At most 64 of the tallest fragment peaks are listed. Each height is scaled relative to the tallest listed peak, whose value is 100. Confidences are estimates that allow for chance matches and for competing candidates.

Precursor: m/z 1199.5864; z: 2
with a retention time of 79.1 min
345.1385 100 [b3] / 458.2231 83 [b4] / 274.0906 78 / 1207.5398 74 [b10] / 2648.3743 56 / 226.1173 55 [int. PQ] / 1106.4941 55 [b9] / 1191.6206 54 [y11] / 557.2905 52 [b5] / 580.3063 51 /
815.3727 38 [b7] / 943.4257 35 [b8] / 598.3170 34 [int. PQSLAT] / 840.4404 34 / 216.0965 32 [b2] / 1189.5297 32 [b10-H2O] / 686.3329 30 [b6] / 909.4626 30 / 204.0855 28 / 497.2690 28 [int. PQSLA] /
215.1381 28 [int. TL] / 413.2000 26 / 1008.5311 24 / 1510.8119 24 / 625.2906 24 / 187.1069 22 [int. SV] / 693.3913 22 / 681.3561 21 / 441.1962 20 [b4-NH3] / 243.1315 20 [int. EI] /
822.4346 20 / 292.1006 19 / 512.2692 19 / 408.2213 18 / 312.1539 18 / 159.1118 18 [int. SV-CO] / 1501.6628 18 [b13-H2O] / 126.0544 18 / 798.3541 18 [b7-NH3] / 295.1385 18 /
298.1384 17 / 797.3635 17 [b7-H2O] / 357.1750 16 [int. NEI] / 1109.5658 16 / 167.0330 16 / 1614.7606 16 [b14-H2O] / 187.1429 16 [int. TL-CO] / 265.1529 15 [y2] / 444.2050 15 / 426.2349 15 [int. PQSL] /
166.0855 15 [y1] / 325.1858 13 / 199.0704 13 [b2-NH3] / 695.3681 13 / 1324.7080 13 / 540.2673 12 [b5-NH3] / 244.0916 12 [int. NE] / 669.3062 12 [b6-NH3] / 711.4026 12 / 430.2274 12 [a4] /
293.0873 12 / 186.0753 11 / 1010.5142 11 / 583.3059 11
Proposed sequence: TNEIVEEQYTPQSLATLESVF
Probability correct: 99%
Not ruled out: nothing close
Mods: none
Chemical formula: C106H164N24O39
Theoretical neutral mass: 2397.1588 Da
Mass error: -0.2 ppm
Intensity explained: 59%
Bond coverage: 11 of 20
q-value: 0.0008
Neutral mass: 2397.158 Da

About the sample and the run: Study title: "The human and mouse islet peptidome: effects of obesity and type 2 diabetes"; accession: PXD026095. The study covers Homo sapiens and Mus musculus. No protease was added before measurement. MS used: Q Exactive.